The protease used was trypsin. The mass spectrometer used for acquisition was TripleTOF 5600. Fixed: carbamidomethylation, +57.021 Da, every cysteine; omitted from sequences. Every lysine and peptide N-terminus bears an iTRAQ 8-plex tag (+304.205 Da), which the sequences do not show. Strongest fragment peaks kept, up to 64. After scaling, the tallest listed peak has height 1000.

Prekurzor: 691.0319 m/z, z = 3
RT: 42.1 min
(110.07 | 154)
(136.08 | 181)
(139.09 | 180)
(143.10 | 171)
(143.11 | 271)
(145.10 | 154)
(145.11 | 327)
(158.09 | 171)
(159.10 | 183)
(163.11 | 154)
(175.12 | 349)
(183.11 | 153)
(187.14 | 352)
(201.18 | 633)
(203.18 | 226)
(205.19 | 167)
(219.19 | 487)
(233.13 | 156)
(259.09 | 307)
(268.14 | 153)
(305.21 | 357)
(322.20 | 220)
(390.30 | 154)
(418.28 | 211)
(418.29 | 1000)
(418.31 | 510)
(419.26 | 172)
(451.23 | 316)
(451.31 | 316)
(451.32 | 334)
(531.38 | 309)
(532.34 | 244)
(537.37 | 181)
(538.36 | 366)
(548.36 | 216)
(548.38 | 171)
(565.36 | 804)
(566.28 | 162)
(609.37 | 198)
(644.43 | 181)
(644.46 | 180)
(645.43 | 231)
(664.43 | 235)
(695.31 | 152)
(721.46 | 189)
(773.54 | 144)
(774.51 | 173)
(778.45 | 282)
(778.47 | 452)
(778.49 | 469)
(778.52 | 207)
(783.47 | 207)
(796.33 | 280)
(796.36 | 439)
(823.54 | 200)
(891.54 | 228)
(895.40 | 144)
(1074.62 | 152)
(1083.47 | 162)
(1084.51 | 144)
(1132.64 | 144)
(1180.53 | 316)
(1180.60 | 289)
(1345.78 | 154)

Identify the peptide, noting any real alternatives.
IFVGGIPSTVTEDEFR
Estimated probability: 99%

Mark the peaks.
158.09 = y1-NH3; 175.12 = y1; 305.21 = intact tag; 390.30 = a1; 418.29 = b1; 451.23 = y3; 537.37 = a2; 565.36 = b2; 664.43 = b3; 695.31 = y5; 721.46 = b4; 778.47 = b5; 796.36 = y6; 891.54 = b6; 895.40 = y7; 1180.53 = y10

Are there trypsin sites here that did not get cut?
No.

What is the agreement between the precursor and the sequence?
Calculated m/z 691.0386 implies an error of -9.7 ppm.

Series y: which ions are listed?
y1, y3, y5, y6, y7 and y10.